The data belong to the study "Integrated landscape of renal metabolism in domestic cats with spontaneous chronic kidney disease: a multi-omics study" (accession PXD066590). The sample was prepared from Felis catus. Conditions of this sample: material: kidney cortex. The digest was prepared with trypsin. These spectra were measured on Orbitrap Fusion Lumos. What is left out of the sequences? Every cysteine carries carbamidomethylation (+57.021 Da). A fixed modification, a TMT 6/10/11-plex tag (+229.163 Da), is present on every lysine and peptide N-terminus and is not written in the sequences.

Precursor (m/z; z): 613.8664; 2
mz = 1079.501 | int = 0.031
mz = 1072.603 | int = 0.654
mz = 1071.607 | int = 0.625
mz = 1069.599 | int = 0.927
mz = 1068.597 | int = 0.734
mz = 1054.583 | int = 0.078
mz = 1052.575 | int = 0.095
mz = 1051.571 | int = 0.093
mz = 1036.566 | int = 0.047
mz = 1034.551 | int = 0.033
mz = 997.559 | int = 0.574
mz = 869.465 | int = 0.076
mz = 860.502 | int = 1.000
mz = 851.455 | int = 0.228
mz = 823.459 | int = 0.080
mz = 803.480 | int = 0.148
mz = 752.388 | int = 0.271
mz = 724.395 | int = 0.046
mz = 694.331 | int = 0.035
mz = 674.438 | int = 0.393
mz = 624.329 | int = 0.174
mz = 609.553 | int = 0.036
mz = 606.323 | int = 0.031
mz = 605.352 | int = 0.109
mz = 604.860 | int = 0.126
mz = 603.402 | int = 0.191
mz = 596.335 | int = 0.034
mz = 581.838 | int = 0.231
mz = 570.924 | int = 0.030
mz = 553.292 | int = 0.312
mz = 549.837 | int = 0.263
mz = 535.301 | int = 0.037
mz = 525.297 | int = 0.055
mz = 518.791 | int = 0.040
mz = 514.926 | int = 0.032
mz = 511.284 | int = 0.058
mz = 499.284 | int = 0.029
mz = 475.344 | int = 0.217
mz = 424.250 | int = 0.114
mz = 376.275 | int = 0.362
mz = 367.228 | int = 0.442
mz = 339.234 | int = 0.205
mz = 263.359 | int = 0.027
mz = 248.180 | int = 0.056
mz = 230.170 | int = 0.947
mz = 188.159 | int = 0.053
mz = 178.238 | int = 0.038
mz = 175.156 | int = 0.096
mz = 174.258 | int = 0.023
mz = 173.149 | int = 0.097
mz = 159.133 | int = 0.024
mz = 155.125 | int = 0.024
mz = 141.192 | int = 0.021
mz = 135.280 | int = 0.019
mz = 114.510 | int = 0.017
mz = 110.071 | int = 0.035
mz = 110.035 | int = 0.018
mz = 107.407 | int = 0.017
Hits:
1. HGEAQVK | secure
Elemental formula: C48[13C]8H93N13[15N]2O15
Calculated mass: 1225.7185 Da
Precursor error: -0.2 ppm
Intensity explained: 51%
Cleavages seen: 6 of 6
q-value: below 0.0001
Precursor neutral mass: 1225.718 Da
Order taken from the database: none
Peak labels: 110.071 = H immonium, 230.170 = tag ion, 339.234 = a1, 367.228 = b1, 376.275 = y1, 424.250 = b2, 475.344 = y2, 525.297 = a3, 553.292 = b3, 596.335 = a4, 603.402 = y3, 604.860 = precursor-18^2, 605.352 = precursor-17^2, 606.323 = b4-18, 624.329 = b4, 674.438 = y4, 724.395 = a5, 752.388 = b5, 803.480 = y5, 823.459 = a6, 851.455 = b6, 860.502 = y6